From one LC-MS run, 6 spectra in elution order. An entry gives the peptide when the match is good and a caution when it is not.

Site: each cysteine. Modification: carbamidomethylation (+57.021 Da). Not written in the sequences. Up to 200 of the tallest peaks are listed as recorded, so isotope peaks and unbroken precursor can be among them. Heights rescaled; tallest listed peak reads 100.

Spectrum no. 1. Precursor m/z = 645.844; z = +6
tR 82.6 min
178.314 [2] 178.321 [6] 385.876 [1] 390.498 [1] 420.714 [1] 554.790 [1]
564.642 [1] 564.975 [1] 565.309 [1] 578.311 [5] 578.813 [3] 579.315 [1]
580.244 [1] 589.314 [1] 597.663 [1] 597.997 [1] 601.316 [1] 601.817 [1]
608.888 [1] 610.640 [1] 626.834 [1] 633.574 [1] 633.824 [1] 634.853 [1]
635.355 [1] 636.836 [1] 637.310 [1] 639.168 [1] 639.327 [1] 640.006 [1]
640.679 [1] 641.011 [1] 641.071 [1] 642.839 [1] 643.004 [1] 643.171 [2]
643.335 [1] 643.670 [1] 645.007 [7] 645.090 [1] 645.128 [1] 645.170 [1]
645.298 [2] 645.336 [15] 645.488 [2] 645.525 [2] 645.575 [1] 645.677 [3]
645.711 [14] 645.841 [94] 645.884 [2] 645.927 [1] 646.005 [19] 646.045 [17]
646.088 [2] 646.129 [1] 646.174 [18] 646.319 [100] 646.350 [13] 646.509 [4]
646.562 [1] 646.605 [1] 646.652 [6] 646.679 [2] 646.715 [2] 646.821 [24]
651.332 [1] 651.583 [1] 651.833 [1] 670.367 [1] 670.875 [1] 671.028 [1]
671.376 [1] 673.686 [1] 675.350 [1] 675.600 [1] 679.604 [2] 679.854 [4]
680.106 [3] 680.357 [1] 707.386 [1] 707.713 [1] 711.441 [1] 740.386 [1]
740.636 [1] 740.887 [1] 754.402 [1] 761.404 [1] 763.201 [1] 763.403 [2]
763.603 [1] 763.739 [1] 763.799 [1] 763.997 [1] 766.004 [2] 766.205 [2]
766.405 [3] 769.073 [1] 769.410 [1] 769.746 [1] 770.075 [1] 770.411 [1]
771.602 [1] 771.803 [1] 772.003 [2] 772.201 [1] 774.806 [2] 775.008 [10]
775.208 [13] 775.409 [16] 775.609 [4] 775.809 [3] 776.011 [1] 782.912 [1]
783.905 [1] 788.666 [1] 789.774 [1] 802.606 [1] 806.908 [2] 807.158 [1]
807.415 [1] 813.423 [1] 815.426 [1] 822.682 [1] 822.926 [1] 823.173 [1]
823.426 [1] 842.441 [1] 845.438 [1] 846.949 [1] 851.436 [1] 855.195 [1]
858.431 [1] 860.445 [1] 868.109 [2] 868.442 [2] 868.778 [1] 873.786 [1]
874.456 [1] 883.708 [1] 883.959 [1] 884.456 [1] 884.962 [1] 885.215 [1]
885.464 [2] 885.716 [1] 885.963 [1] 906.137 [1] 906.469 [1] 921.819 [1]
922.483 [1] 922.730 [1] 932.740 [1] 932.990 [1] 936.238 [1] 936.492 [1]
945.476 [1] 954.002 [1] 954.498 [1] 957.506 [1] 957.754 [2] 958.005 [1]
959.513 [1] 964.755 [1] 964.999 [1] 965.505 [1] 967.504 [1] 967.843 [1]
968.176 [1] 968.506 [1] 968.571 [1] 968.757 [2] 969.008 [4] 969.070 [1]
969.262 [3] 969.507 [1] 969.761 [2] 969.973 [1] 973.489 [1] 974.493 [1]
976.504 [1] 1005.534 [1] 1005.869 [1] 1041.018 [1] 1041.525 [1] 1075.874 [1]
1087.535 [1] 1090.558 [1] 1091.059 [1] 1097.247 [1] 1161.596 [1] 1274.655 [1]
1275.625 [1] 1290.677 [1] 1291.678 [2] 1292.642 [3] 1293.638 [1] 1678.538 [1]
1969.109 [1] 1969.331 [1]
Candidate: QVPNAGHHHLLVDQKVESLNANEAIPATPTSIHFGK
Confidence: fairly high
Intensity explained: 27% | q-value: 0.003 | Neutral mass: 3869.020 Da | Order not fixed by the main ion series: Q1-H8, H9-L10, L11-K15, N20-A21, N22-E23, P26-K36
Explained peaks: prec^6 645.841, prec^6 iso1 646.005, y11++ 578.311, y11++ iso1 578.813, prec-NH3^6 iso1 643.171, b24+++ iso1 868.442, prec^5 774.806, b24+++ 868.109, c17+++ 640.679, y10-NH3 1041.525, z19+++ 651.332, c15+++ 564.642, prec-NH3^6 643.004, c24+++ 873.786, c15+++ iso1 564.975, z21++ 1090.558, prec-H2O^6 642.839, c17+++ iso1 641.011, y11++ iso2 579.315, prec+++ 1290.677, z18++ 932.990, c8 858.431, y13++ iso1 670.875, c16+++ iso1 597.997, b24+++ iso2 868.778, prec-NH3^6 iso2 643.335, z19++ 976.504, y11+++ 385.876, z26+++ 921.819, z15++ 783.905, z21++ iso1 1091.059, z20++ 1041.018, c16+++ 597.663, y15-H2O++ 782.912, y12++ 634.853, c19+++ 707.386, y13++ iso2 671.376, c15+++ iso2 565.309, y13++ 670.367, c10++ 554.790

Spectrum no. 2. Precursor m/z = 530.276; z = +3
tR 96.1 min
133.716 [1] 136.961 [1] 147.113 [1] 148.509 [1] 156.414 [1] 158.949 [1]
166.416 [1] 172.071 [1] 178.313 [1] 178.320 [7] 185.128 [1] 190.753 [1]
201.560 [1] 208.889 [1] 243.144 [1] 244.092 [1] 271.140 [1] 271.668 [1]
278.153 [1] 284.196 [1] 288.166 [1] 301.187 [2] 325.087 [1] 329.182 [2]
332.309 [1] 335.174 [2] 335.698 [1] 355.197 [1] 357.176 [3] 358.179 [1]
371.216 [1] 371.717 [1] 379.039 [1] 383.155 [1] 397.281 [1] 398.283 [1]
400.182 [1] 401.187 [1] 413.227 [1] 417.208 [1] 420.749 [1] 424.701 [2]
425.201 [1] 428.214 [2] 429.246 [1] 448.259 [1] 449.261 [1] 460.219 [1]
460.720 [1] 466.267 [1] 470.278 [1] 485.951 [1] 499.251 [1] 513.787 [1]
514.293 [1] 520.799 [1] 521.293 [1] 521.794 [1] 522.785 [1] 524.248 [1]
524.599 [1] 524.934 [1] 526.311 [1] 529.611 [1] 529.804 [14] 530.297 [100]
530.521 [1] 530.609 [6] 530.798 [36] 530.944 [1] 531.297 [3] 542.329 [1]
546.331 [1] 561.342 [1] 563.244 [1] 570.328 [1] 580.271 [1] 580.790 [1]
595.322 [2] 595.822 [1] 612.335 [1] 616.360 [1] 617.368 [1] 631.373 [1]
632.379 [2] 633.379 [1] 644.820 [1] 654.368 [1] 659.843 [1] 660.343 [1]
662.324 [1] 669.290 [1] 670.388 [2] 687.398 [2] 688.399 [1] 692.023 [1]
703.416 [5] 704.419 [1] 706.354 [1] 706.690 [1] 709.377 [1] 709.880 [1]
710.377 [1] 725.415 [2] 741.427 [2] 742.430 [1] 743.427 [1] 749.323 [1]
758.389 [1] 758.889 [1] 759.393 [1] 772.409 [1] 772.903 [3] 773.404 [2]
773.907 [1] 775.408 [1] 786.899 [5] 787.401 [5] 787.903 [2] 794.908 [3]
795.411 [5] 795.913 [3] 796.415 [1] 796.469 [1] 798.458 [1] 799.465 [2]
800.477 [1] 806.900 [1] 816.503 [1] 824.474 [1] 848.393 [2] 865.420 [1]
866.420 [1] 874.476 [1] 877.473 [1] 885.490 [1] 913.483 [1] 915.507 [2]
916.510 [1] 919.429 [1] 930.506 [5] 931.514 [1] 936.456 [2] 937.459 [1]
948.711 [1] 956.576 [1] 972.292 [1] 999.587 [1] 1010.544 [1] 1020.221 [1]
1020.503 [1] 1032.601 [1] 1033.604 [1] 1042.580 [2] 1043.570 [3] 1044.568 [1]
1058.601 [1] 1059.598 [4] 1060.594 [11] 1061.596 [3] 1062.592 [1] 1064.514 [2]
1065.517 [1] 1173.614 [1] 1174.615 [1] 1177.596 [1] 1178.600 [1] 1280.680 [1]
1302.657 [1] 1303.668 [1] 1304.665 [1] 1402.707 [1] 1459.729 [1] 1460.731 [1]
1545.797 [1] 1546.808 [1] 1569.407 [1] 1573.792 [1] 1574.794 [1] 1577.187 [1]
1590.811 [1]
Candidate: GNVEYWVAQIQPGK
Confidence: high
Intensity explained: 18% | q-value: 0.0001 | Neutral mass: 1587.806 Da | Order not fixed by the main ion series: none
Explained peaks: prec++ iso1 795.411, prec++ 794.908, prec++ iso2 795.913, y3 301.187, y7 741.427, c9 1064.514, c8 936.456, y10++ 595.322, y6 670.388, b7 848.393, z6 654.368, prec++ iso3 796.415, c7 865.420, y11++ 659.843, z13++ 758.389, y5 542.329, c13 iso1 1460.731, b6 749.323, b4 400.182, y7++ 371.216, b2 172.071, c13 1459.729, z5 526.311, c8 iso1 937.459, z11 1302.657, y8++ 420.749, z13++ iso1 758.889, c9 iso1 1065.517, y4 429.246, b3 271.140, prec-NH3+++ 524.599, y7 iso1 742.430, y12++ 709.377, c10 1177.596, y11++ iso1 660.343, b5 563.244, y9++ 513.787, z10 1173.614, prec-NH3+++ iso1 524.934, c7 iso1 866.420, y9++ iso1 514.293, z9 1010.544, y6++ 335.698, c12 1402.707, c10 iso1 1178.600, z13++ iso2 759.393, y1 147.113, c5 580.271, y10++ iso1 595.822, z11+H 1303.668, z11+H iso1 1304.665, c3 288.166, y12++ iso2 710.377, y12++ iso1 709.880, z4 413.227, b4-NH3 383.155, z10 iso1 1174.615, b8 919.429, z8 824.474, y7++ iso1 371.717, a3 243.144, c4 417.208, y5++ 271.668, b4 iso1 401.187
Probably mixed in: AGDIAALIGMK (2+, m/z 530.30): b3 244.092, y2 278.153, y3 335.174, b4 357.176, b5 428.214, y4 448.259, b6 499.251, y5 561.342, b7 612.335, y6 632.379, y7 703.416, b8 725.415, y8 816.503, b10 913.483

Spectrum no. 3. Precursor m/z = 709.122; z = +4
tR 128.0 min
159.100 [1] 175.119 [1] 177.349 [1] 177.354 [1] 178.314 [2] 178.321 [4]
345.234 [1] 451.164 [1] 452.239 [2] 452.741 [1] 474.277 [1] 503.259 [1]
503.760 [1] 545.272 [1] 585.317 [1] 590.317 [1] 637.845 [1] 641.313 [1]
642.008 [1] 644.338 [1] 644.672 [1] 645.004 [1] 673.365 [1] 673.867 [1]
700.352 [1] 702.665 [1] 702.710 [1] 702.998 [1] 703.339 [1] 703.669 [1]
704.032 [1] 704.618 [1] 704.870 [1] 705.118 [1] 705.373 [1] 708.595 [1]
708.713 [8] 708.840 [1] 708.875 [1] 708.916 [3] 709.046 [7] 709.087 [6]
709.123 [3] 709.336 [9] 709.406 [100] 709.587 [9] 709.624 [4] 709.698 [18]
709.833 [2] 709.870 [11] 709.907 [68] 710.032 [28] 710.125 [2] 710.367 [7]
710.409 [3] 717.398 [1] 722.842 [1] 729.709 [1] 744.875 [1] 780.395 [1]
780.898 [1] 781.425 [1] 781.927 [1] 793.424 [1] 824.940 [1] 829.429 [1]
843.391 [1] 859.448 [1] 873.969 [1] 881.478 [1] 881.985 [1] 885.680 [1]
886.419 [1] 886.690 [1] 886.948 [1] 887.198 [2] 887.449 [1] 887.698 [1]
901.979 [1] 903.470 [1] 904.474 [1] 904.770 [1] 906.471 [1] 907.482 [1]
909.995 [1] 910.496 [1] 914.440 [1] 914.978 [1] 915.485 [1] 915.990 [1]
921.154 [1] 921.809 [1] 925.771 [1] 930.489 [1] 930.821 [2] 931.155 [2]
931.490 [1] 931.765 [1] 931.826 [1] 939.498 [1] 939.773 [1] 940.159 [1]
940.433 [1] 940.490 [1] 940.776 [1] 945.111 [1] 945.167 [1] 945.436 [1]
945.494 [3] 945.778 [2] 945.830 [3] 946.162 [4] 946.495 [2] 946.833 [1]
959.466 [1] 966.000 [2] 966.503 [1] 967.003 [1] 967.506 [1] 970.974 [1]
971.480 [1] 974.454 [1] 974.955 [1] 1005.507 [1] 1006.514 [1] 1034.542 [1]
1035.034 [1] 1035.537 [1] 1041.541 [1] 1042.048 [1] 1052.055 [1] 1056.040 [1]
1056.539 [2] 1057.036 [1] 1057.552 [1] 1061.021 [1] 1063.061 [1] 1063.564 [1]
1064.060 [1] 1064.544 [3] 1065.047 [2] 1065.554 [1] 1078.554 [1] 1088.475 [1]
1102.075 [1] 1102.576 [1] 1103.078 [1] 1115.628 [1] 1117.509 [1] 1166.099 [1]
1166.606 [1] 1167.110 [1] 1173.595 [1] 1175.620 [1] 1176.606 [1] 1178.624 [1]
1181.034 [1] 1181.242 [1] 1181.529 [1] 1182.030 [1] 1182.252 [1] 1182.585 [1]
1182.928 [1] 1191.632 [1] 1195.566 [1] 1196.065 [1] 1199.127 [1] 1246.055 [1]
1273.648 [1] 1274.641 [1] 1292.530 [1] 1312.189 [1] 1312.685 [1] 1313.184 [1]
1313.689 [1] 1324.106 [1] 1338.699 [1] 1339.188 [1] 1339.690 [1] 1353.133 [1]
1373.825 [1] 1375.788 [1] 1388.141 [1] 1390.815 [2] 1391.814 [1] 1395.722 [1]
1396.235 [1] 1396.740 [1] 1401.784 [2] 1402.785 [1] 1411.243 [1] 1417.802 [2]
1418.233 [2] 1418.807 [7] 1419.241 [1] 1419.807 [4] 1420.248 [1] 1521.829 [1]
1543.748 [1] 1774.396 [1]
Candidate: GHQVNIGEAVGVIAAQSIGEPGTQLTMR
Confidence: high
Intensity explained: 10% | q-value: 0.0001 | Neutral mass: 2832.459 Da | Order not fixed by the main ion series: G1-H2, Q3-G7, E8-V10, G11-V12, P21-T23, L25-M27
Explained peaks: y21++ 1064.544, prec++++ 709.123, b20++ 966.000, y21++ iso1 1065.047, y8++ 452.239, z21++ 1056.539, b20++ iso1 966.503, y8 903.470, prec-NH3++++ iso1 705.118, prec-NH3++++ 704.870, c16++ 781.425, y8++ iso1 452.741, b20++ iso2 967.003, c16++ iso1 781.927, y18++ iso1 915.485, z26++ iso1 1312.685, z26++ iso2 1313.184, prec-H2O++++ 704.618, z26++ 1312.189, y21-NH3++ 1056.040, c18++ 881.478, b10++ 503.259, y8 iso1 904.474, z26++ iso3 1313.689, c24++ iso1 1166.606, b13++ 637.845, c17++ 824.940, c19++ iso1 910.496, c23++ iso1 1102.576, c23++ 1102.075, prec-NH3++++ iso2 705.373, b20++ iso3 967.506, c27++ 1338.699, c19++ 909.995, y18++ 914.978, y10++ 545.272, c12 1178.624, c23++ iso2 1103.078, c18++ iso1 881.985, y15++ 780.395, b14++ iso1 673.867, b10++ iso1 503.760, b14++ 673.365, z1 159.100, z21++ iso1 1057.036, y14++ 744.875, y21++ iso2 1065.554, z12+H 1274.641, c24++ iso2 1167.110, y13-H2O++ 700.352, b10 1005.507, z15 1543.748, c24++ 1166.099, y15++ iso1 780.898, y18++ iso2 915.990, y1 175.119, y18-NH3++ 906.471, c15++ 717.398
Probably mixed in: LLLGEVDYVLAGR (2+, m/z 709.41): y7 793.424, y10 1078.554, b10 1115.628, y11 1191.632

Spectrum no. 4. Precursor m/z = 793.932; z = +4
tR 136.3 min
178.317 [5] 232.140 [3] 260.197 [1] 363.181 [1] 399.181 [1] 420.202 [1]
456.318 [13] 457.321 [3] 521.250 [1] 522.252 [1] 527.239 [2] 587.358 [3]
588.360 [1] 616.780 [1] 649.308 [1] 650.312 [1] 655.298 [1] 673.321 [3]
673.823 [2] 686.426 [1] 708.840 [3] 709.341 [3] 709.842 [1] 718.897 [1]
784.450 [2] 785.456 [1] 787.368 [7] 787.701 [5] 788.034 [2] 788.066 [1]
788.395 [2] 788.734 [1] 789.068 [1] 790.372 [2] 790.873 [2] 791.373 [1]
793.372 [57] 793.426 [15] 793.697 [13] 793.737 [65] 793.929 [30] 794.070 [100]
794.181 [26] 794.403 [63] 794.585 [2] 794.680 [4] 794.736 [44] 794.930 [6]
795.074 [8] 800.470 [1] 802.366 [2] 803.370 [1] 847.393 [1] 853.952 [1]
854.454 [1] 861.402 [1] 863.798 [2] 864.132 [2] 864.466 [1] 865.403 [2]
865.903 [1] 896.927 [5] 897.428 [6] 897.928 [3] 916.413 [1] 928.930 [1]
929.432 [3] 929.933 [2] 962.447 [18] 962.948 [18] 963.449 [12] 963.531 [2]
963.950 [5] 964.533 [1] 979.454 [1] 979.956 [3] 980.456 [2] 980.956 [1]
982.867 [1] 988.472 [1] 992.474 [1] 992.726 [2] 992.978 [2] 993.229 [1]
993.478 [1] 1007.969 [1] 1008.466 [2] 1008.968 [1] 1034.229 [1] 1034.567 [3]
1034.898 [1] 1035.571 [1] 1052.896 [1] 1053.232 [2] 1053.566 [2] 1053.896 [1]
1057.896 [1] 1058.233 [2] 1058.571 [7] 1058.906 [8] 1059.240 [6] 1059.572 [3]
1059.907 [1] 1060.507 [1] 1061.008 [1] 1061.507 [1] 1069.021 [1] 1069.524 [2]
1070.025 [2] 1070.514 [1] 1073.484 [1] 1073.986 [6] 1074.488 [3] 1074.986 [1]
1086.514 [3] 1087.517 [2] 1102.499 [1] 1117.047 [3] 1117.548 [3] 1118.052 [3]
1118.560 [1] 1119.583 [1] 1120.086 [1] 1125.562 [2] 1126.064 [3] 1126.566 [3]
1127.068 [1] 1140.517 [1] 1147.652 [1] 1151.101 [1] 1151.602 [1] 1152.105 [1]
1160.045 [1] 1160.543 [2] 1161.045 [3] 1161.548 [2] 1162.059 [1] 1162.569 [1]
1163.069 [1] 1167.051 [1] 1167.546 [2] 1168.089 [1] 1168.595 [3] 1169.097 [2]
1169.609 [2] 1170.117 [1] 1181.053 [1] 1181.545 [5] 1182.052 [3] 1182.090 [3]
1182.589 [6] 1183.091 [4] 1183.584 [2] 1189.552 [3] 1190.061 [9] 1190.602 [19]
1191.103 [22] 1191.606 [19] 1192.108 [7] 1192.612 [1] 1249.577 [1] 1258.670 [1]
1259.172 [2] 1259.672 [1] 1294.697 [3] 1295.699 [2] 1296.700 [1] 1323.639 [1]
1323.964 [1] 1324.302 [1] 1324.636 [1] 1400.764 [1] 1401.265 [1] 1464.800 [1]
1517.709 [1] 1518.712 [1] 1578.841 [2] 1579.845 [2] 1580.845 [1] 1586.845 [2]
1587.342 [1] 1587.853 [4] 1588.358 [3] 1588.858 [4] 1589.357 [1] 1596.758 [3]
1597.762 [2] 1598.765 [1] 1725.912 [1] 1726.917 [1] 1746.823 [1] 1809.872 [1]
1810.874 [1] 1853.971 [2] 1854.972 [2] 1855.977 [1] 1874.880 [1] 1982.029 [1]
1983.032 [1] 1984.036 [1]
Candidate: VEELIGAPIDIISTGPDRNETIVLRHPFA
Confidence: low
Neutral mass: 3171.699 Da
Explained peaks: prec++++ 793.929, prec++++ iso1 794.181, prec+++ iso2 1058.906, prec+++ iso1 1058.571, prec+++ iso3 1059.240, prec+++ 1058.233, c10-H 1053.566, y24+++ iso1 864.132, prec++ 1586.845, y24+++ 863.798, z23++ iso1 1259.172, y11 1296.700, y24+++ iso2 864.466, z23++ iso2 1259.672, c28+++ 1034.229, z23++ 1258.670, c21++ iso1 1120.086, z12++ 718.897, z27++ 1464.800, c21++ 1119.583, prec++ iso1 1587.342
Probably mixed in: M(ox)PHQAGFNLGYIAYNVMPVIK (3+, m/z 793.74): y2 260.197, y4 456.318, y5 587.358, y6 686.426, y7 800.470, y8 963.531, y9 1034.567, y10 1147.652

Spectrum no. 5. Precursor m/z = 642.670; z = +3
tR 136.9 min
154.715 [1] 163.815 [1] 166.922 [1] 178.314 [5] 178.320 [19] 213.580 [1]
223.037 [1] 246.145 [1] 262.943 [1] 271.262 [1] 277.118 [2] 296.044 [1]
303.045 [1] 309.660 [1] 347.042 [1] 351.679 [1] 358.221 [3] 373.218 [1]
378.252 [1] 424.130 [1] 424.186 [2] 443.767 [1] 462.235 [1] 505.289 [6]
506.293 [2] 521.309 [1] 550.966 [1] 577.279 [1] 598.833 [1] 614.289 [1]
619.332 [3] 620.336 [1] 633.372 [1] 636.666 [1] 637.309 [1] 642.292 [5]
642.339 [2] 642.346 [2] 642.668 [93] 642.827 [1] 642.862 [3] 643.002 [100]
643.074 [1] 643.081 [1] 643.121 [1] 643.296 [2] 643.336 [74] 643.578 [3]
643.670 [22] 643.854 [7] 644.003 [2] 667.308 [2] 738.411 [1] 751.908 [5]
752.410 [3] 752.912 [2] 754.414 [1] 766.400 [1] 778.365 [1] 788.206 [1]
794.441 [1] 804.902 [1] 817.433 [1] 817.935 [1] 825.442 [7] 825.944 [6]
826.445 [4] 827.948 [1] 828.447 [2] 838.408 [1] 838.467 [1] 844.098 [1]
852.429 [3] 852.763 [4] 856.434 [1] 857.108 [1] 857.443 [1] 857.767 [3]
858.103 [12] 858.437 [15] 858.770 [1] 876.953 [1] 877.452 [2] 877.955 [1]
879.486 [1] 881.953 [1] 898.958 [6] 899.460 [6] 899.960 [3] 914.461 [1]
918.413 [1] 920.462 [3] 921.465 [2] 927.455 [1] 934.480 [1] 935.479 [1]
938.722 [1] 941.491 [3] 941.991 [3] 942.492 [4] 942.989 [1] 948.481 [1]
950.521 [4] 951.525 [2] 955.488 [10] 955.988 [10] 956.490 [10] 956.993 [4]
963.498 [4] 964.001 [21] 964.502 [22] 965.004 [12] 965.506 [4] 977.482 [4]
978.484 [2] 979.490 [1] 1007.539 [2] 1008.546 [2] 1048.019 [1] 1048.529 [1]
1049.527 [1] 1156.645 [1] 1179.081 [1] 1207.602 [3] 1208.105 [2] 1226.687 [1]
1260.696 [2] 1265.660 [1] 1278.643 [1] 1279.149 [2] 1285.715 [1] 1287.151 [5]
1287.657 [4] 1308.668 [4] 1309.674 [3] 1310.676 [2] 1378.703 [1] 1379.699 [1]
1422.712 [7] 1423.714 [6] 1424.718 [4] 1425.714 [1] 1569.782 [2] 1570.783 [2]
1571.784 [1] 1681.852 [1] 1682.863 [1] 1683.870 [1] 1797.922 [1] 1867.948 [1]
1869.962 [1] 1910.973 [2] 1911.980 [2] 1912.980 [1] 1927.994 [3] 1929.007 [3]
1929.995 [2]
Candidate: FEFPERPGALFNFLNK
Confidence: high
Intensity explained: 46% | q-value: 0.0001 | Neutral mass: 1924.988 Da | Order not fixed by the main ion series: P4-E5, R6-P7, L14-N15
Explained peaks: prec+++ iso1 643.002, prec+++ 642.668, c12 1422.712, y14++ 825.442, c12 iso1 1423.714, z4 505.289, c15++ 898.958, y14++ iso1 825.944, c15++ iso1 899.460, y13++ 751.908, c8 977.482, c12 iso2 1424.718, c11 1308.668, prec++ 963.498, y14++ iso2 826.445, y13++ iso1 752.410, z5 619.332, c15++ iso2 899.960, c11 iso1 1309.674, z3 358.221, c7 920.462, z8+H 951.525, z9 1007.539, c13 1569.782, c8 iso1 978.484, y13++ iso2 752.912, b2 277.118, c5 667.308, z11 1260.696, c7 iso1 921.465, z9+H 1008.546, c11 iso2 1310.676, b3 424.186, z4+H 506.293, c13 iso1 1570.783, c14-H 1681.852, z14++ 817.433, c14-H iso1 1682.863, z2+H 246.145, c14-H iso2 1683.870, z14++ iso1 817.935, c13 iso2 1571.784, y4 521.309, z15++ 881.953, z5+H 620.336, c12 iso3 1425.714, c8 iso2 979.490, z7 879.486, z6 766.400, prec-H2O+++ 636.666

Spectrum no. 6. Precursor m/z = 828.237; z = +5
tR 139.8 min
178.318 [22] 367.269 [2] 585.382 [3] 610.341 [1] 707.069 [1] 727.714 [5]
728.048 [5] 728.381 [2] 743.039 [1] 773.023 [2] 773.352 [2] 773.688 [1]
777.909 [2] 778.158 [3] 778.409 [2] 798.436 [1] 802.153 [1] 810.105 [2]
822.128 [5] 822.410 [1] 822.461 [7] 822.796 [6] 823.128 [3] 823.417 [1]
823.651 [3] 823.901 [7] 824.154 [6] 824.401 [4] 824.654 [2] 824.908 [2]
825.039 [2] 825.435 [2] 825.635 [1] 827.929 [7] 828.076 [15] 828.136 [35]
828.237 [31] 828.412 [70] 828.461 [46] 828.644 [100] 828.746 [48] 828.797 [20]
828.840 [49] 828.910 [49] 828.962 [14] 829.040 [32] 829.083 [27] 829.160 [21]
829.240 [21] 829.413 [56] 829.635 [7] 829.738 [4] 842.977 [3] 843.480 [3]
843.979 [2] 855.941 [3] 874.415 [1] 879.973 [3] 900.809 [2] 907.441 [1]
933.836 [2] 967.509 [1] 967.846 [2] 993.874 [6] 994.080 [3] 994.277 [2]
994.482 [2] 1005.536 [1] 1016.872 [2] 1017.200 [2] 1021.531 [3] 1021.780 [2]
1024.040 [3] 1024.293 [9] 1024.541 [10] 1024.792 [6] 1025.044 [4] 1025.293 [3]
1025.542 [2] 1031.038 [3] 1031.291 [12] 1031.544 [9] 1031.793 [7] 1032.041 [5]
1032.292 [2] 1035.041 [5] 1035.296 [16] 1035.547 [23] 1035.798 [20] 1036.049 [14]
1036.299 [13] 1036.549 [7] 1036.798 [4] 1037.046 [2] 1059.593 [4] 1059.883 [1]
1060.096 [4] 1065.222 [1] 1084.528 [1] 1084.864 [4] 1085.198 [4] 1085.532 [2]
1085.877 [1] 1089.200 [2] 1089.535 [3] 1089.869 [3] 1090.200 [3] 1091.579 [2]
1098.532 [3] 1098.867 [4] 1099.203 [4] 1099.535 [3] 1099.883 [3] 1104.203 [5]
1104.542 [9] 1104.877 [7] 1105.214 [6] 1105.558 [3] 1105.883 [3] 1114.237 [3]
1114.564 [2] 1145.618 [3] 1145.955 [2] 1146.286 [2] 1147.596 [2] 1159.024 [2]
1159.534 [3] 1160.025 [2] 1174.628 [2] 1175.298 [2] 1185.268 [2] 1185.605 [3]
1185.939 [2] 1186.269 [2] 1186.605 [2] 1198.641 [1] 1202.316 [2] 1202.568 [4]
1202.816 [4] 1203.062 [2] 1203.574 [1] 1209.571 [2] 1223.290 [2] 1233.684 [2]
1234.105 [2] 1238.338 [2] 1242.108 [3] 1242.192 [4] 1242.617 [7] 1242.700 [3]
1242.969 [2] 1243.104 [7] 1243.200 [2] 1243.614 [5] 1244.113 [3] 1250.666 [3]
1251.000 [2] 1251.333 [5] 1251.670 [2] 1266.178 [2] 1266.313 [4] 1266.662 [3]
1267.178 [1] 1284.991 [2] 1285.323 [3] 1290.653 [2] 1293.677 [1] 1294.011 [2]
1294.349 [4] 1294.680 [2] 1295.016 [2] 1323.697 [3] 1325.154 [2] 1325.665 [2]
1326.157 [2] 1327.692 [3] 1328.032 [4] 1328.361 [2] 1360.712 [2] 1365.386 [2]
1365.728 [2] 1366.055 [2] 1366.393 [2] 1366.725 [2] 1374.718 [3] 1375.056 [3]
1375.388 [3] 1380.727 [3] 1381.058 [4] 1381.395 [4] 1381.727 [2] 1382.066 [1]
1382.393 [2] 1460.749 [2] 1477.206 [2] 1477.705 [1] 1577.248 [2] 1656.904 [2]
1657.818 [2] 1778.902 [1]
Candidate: IRGAGLDVYEKEPLAESPLFQLSNAVTLPHIGSATGETR
Confidence: fairly high
Intensity explained: 11% | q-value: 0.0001 | Neutral mass: 4136.149 Da | Order not fixed by the main ion series: I1-L6, D7-E10, E12-L14, A15-E16, S17-L22, N24-G36, T38-R39
Explained peaks: prec^5 828.237, prec++++ iso2 1035.547, prec++++ iso3 1035.798, prec++++ iso1 1035.296, prec++++ 1035.041, c36+++ iso2 1251.333, c37+++ iso2 1294.349, c6 585.382, z33+++ iso1 1185.605, y17++ 855.941, c16++ 879.973, c36+++ 1250.666, z33+++ iso2 1185.939, c37+++ iso3 1294.680, c37+++ iso1 1294.011, c36+++ iso1 1251.000, z33+++ iso3 1186.269, z33+++ 1185.268, c10 1091.579, z25++ 1290.653, c36+++ iso3 1251.670, c23++ 1266.178, c37+++ 1293.677, y19-H2O++ 967.509, y23++ 1198.641, c11++ 610.341

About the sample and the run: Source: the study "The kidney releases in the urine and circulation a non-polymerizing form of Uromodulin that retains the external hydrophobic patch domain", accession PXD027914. Protease: trypsin. The experiment used EThcD for fragmentation.